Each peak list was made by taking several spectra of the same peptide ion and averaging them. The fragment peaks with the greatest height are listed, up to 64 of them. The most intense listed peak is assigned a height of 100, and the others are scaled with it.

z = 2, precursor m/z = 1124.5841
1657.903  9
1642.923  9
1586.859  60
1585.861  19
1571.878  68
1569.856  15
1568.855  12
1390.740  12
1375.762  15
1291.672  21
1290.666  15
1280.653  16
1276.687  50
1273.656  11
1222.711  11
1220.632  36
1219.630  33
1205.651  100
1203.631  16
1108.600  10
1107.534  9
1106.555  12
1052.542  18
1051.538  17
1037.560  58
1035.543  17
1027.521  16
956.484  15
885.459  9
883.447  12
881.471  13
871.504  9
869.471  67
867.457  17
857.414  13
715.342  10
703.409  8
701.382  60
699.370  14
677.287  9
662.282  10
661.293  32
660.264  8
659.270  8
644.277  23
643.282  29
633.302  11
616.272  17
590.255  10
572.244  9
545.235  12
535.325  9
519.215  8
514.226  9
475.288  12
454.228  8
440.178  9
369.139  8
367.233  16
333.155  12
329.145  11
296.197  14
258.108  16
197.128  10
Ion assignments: 475.29: y4 | 701.38: y6 | 869.47: y8 | 1037.56: y10 | 1108.60: y11 | 1205.65: y12 | 1276.69: y13 | 333.16: b3 | 519.22: b5 | 590.26: b6 | 661.29: b7 | 857.41: b9 | 1569.86: y16-H2O | 572.24: b6-H2O | 643.28: b7-H2O | 633.30: a7 | 197.13: internal-PV | 258.11: internal-GEA | 329.15: internal-GEAA | 454.23: internal-PEVQ | 644.28: b7-H2O M+1
Proposed sequence: FGQGEAAPVV[Oxidation]APAPAPAPEVQTK (firm, 99%)
Modified residues: oxidation on V10
Chemical formula: C101H158N26O32
Protein's organism: Escherichia coli

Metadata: Material from Escherichia coli was analysed. Fragmentation | HCD.